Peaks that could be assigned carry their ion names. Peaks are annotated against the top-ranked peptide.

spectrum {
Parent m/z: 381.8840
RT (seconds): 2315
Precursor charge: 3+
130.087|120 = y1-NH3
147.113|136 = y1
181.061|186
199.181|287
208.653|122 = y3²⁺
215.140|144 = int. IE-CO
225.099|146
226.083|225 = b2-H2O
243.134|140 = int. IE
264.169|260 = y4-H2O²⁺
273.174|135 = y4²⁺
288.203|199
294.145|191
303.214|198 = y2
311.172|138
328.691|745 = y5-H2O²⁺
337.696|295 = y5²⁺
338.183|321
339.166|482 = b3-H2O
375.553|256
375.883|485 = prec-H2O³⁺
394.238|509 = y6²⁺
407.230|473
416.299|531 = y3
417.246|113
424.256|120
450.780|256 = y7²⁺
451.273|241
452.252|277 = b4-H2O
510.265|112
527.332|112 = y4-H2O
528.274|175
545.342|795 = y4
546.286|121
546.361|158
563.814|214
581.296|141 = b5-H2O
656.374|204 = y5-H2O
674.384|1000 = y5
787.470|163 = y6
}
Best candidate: Q(deam)NLIEELRK, 75%; else QN(deam)LIEELRK, 15%
The fragments leave the site open.
Organism: Homo sapiens
Measured neutral mass: 1142.630 Da

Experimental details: This one is from Homo sapiens. The protease used was trypsin. Fragmentation = HCD.